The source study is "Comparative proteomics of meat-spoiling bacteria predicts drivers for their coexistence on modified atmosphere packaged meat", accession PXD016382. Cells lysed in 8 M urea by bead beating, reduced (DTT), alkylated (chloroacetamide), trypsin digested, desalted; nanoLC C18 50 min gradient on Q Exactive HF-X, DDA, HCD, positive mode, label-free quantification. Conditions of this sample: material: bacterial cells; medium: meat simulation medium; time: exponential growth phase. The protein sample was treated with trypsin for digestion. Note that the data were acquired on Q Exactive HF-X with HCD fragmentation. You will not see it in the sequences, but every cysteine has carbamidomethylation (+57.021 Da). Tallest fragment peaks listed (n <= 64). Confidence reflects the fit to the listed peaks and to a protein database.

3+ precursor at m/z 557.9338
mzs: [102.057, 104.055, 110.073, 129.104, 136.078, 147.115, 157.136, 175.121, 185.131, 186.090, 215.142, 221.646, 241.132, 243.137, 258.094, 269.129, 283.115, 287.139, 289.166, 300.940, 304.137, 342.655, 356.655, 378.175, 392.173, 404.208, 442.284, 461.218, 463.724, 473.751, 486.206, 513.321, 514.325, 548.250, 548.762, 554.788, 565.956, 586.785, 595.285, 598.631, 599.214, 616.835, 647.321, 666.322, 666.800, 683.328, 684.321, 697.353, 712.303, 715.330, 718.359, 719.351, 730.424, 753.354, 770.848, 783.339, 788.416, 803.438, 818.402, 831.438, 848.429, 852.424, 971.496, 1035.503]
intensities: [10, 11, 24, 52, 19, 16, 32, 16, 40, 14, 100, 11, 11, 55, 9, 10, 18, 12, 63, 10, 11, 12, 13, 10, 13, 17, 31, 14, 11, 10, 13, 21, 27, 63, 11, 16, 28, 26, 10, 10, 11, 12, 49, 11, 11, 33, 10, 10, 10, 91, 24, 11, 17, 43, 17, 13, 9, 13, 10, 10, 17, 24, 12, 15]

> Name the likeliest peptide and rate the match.
IEPCHGM(ox)IAVSGDNR
Estimated confidence: 0.99
Other contenders: -

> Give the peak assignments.
215.142 a2, 715.330 y13(2+), 548.250 y5, 289.166 y2, 243.137 b2, 647.321 y6, 185.131 internal IA, 683.328 y13-CH4SO(2+), 157.136 internal IA-CO, 586.785 y11(2+), 718.359 y7, 110.073 Imm-H, 770.848 y14-H2O(2+), 175.121 y1, 554.788 y11-CH4SO(2+), 1035.503 y10, 461.218 y4, 666.800 y12(2+), 599.214 internal PCHGM(ox), 104.055 Imm-M, 102.057 Imm-E, 831.438 y8, 712.303 internal PCHGM(ox)I, 258.094 internal PC

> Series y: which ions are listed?
y1, y2, y4, y5, y6, y7, y8, y10, y11, y12 and y13.

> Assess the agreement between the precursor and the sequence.
Calculation gives m/z 557.9241, hence an error of +17.4 ppm.

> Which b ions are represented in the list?
b2.

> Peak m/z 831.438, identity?
m/z 831.438, ion y8, the last 8 residues (IAVSGDNR), charge 1+.